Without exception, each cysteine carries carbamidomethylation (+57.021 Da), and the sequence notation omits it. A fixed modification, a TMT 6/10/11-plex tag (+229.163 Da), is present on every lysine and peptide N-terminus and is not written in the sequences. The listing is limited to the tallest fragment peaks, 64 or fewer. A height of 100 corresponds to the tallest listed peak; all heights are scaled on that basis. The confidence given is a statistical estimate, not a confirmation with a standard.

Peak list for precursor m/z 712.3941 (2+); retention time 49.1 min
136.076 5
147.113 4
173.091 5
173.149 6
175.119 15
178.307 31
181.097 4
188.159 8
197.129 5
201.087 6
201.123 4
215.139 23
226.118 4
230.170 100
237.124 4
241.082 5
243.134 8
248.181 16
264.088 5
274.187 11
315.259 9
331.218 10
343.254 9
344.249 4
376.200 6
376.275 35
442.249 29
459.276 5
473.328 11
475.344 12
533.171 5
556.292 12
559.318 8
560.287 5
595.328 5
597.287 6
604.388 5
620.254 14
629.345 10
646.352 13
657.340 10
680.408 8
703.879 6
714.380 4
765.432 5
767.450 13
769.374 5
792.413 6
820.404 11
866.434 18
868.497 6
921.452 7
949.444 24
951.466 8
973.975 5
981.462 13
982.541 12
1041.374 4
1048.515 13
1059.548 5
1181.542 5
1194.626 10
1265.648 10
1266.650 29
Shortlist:
1. PDNTYEVK - 0.99
Elemental formula: C58[13C]8H104N12[15N]2O20
Monoisotopic mass: 1422.7760 Da
Error: -1.7 ppm
Intensity explained: 44%
Bond coverage: 6 of 7
Protein match: Calreticulin (Calr, P14211)
Location: 178-185
Taxon: Mus musculus
Neutral mass: 1422.774 Da
Residues the ladder does not order: P1-D2
Assignments: 136.076: imm Y, 230.170: whole tag, 376.275: y1, 442.249: b2, 475.344: y2, 556.292: b3, 604.388: y3, 629.345: a4, 657.340: b4, 703.879: parent-NH3++, 767.450: y4, 792.413: a5, 820.404: b5, 868.497: y5, 921.452: a6, 949.444: b6, 982.541: y6, 1048.515: b7

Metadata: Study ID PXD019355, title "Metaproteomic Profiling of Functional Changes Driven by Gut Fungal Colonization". Taxon: Mus musculus. The sample: material: jejunal tissue. The protease used was trypsin. MS/MS on Orbitrap Fusion Lumos, fragmentation by HCD.